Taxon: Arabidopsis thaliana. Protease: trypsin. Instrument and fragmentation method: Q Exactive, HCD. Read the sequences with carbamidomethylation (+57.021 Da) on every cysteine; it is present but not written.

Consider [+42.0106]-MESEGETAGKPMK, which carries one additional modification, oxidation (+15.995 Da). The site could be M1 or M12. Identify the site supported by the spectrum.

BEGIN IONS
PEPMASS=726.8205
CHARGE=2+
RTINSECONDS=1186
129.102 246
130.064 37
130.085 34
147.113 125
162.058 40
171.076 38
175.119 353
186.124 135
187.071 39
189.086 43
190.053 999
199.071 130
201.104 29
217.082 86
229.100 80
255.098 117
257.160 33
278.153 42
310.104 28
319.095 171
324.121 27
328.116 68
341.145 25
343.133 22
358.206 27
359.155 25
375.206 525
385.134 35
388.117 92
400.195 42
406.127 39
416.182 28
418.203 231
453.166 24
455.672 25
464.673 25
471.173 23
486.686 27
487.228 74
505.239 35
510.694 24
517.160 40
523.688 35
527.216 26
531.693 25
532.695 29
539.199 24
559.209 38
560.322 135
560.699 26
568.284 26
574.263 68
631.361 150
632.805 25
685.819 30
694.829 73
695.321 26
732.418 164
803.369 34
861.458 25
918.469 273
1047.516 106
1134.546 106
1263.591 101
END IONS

The evidence from b1 at 190.053, y3 at 375.206 and y9 at 918.469 fits M1 and not M12. The position is M1, as in [+42.0106]-M[+15.9949]ESEGETAGKPMK.

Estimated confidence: 99%
Peak labels:
129.102  y1-H2O
130.085  y1-NH3
147.113  y1
162.058  a1
186.124  internal GK
187.071  internal EG
189.086  internal ES-CO
190.053  b1
199.071  internal ES-H2O
201.104  internal PM-CO
217.082  internal ES
229.100  internal PM
255.098  b2-CH4SO
257.160  internal AGK
278.153  y2
319.095  b2
358.206  internal TAGK
359.155  internal GETA
375.206  y3
388.117  b3-H2O
406.127  b3
471.173  b4-CH4SO
517.160  b4-H2O
560.322  y5
631.361  y6
861.458  y8
918.469  y9
1047.516  y10
1134.546  y11
1263.591  y12